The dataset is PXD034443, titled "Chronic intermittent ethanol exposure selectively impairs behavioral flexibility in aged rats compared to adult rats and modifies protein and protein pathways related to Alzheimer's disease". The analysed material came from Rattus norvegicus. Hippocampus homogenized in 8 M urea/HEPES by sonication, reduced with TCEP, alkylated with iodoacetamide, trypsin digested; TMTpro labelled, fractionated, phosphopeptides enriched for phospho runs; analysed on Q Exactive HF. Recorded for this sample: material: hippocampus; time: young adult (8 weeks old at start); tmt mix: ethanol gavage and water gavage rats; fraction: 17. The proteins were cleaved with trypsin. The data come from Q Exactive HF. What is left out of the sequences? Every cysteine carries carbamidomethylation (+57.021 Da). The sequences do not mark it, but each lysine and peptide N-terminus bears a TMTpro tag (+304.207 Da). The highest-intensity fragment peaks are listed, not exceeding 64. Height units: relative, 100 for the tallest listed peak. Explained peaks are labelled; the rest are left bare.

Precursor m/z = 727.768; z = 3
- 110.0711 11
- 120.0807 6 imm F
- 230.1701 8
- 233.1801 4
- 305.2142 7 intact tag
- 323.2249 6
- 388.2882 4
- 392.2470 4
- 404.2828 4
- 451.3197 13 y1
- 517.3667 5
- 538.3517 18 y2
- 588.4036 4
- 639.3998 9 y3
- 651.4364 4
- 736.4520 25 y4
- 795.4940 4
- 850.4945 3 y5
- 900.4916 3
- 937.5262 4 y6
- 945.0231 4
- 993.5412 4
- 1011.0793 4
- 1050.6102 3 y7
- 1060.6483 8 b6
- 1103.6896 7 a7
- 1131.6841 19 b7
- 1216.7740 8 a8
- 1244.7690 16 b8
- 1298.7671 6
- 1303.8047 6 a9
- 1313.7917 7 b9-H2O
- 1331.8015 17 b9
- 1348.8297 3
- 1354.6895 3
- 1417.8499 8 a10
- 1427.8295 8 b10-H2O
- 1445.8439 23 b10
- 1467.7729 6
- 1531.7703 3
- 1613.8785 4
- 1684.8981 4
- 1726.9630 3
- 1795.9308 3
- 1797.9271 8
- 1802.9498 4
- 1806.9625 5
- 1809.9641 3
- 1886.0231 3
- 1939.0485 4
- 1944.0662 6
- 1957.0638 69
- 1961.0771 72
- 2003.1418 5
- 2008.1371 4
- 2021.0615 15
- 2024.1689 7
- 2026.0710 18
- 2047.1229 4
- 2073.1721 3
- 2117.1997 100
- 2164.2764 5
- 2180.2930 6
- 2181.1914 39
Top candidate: ERPIIFALSNPTSK (prob. 0.99)
Molecular formula: C87[13C]14H167N21[15N]4O27
Monoisotopic mass: 2180.2814 Da
Share of listed intensity explained: 31%
Bonds covered: 8 of 13
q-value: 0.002